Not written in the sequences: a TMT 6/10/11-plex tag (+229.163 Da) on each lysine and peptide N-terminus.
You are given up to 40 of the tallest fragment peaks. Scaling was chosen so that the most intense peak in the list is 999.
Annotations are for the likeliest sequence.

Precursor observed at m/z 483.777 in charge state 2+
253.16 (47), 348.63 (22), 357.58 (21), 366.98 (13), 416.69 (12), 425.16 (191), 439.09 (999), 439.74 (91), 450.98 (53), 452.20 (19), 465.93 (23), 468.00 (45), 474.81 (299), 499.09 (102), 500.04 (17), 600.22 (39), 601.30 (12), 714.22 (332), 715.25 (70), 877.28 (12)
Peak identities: y3 +NYA 366.98; y4 +T 468.00; b3 +VGL 499.09; b4 +T 600.22; b5 +N 714.22; b6 +Y 877.28; y4-NH3 450.98; parent-H2O++ 474.81; b3 isotope 500.04; b4 isotope 601.30; b5 isotope 715.25
Peptide call: VGLTNYA (98%)
Mods: only the fixed ones
Elemental formula: C41[13C]4H72N9[15N]O13
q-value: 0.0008

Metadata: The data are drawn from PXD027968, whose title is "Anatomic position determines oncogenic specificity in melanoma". This sample is of Homo sapiens origin. The digest was prepared with trypsin. Fragmentation was carried out by CID, with Orbitrap Fusion Lumos as the instrument. The fragment scans are low resolution (about ±0.5 m/z).